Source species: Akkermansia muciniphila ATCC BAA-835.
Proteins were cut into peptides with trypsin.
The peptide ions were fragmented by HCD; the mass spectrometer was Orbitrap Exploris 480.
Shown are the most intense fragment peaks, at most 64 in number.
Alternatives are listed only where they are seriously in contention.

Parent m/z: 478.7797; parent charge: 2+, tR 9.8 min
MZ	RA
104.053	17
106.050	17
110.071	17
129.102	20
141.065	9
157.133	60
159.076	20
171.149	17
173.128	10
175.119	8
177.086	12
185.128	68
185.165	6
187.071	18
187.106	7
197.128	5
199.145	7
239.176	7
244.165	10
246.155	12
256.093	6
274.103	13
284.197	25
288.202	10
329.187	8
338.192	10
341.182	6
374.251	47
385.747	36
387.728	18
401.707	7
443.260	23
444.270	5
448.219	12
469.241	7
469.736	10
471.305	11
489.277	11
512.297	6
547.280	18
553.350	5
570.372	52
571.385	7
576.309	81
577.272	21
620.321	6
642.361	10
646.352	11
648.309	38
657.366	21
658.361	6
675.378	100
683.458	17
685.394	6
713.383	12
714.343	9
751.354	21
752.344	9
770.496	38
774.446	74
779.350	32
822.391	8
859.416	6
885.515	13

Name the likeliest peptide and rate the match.
ADSIVRAPK
Confidence: very strong

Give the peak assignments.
{"244.165": "y(2)", "471.305": "y(4)", "570.372": "y(5)", "683.458": "y(6)", "770.496": "y(7)", "385.747": "y(7)(2+)", "885.515": "y(8)", "443.260": "y(8)(2+)", "187.071": "b(2)", "274.103": "b(3)", "642.361": "b(6)", "129.102": "y(1)-18", "553.350": "y(5)-17", "256.093": "b(3)-18", "159.076": "a(2)"}

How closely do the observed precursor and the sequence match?
m/z (calc) = 478.7798; error = -0.2 ppm.

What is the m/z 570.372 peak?
The peak at m/z 570.372 comes from y(5), that is, the last 5 residues (VRAPK), charge 1+.